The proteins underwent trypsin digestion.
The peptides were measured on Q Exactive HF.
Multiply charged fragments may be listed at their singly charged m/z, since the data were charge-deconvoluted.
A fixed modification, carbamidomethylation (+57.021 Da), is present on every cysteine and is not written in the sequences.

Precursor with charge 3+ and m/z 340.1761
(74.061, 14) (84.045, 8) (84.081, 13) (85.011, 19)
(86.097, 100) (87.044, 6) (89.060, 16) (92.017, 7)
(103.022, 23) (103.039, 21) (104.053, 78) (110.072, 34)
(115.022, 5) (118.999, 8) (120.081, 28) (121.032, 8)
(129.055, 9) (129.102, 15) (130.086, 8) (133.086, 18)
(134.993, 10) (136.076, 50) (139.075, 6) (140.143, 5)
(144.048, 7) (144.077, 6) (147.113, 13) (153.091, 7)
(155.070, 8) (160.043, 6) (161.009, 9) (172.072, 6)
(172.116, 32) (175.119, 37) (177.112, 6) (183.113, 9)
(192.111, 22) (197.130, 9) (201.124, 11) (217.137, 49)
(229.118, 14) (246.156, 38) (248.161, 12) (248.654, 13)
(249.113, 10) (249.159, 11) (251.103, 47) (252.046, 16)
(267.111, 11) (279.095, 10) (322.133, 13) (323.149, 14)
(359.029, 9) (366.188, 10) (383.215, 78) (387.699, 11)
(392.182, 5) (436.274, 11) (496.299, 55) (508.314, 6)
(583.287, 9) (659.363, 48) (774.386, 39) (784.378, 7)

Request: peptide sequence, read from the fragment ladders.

At charge 3+, a precursor m/z of 340.1761 gives a neutral mass of 1017.506 Da.

Starting from water plus a proton (19.018), the y series reads from the C-terminus:
y1 175.119: +156.101 = R
y2 246.156: +71.037 = A
y3 383.215: +137.059 = H
y4 496.299: +113.084 = L/I
y5 659.363: +163.064 = Y
y6 774.386: +115.023 = D
Last y ion to whole peptide (MH+): 244.13 = a gap, perhaps F + P, or L/I + M

Putting the steps together: <244.13>DYLHAR. This is not a full sequence. Any L could be I.

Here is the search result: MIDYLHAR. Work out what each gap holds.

MI weighs 244.125, for the gap of 244.13.
Peptide mass: 1017.507 Da (calculated).

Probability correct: 99%
Fragment matches:
imm. L/I	86.097
imm. M	104.053
imm. H	110.072
imm. Y	136.076
y1	175.119
y3^2	192.111
internal ID-28	201.124
a2	217.137
internal ID	229.118
y2	246.156
y4^2	248.654
y3-17	366.188
y3	383.215
y6^2	387.699
internal IDY	392.182
y4	496.299
y5	659.363
y6	774.386